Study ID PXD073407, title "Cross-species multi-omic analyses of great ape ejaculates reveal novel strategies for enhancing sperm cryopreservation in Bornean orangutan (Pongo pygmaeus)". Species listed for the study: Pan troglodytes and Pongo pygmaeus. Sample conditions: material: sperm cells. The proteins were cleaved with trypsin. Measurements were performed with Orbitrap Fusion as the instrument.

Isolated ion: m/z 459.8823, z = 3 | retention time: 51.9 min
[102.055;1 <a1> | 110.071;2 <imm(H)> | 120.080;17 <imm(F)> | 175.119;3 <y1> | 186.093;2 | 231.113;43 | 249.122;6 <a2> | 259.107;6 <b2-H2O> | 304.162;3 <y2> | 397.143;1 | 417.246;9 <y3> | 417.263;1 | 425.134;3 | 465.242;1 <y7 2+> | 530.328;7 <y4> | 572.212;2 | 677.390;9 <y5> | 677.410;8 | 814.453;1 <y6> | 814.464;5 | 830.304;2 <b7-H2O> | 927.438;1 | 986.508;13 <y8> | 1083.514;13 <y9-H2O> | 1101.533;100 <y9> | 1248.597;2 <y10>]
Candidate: EFN[Deamidated]GDHFLLER
Chance of being right: 99%
Mods: deamidation on N3
Calculated monoisotopic mass: 1376.6361 Da
Explained intensity: 74%
Cleavages seen: 10 of 10
Protein match: Succinyl-CoA:3-ketoacid-coenzyme A transferase (G2HGY4)
Position in protein: 191-201
Organism: Pan troglodytes
Measured neutral mass: 1376.625 Da
Order taken from the database: none